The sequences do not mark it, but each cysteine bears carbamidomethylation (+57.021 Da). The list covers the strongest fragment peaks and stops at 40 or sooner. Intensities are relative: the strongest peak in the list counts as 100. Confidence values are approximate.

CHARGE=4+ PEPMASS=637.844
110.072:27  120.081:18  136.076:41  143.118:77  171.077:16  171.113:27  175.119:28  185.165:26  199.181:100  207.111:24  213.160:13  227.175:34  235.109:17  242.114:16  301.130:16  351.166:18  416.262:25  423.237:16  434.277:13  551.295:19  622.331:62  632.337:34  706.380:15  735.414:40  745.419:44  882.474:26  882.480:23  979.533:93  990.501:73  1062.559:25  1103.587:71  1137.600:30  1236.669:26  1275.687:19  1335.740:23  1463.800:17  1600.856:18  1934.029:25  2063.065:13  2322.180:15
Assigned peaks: 199.181 (a2), 979.533 (y8), 143.118 (internal GI-CO), 745.419 (y6), 136.076 (Y immonium), 227.175 (b2), 632.337 (y5), 1137.600 (y10), 175.119 (y1), 171.113 (internal GI), 110.072 (H immonium), 1236.669 (y11), 1934.029 (y17), 416.262 (y3), 882.480 (y7), 1335.740 (y12), 1600.856 (y14), 1463.800 (y13), 301.130 (internal YH), 706.380 (b13++), 2322.180 (y21), 2063.065 (y18)
Call: ILSTAEGIYHQVVSAPHLTDQIR
Confidence in the match: 0.99
Elemental formula: C113H182N32O35
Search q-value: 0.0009
Measured neutral mass: 2547.347 Da
Order taken from the database: S3-A5, G7-Y9, S14-A15, T19-D20, Q21-I22

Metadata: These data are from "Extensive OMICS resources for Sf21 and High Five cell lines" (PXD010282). Species in the dataset: Spodoptera frugiperda and Trichoplusia ni. Sample conditions: strain: Sf21; material: cells; extract: tryptic peptides, high pH reversed-phase prefractionated; method: MaxQuant Andromeda peak list, HCD FTMS. Proteins were subjected to digestion with trypsin. Note that fragments of known charge are reported as if singly charged.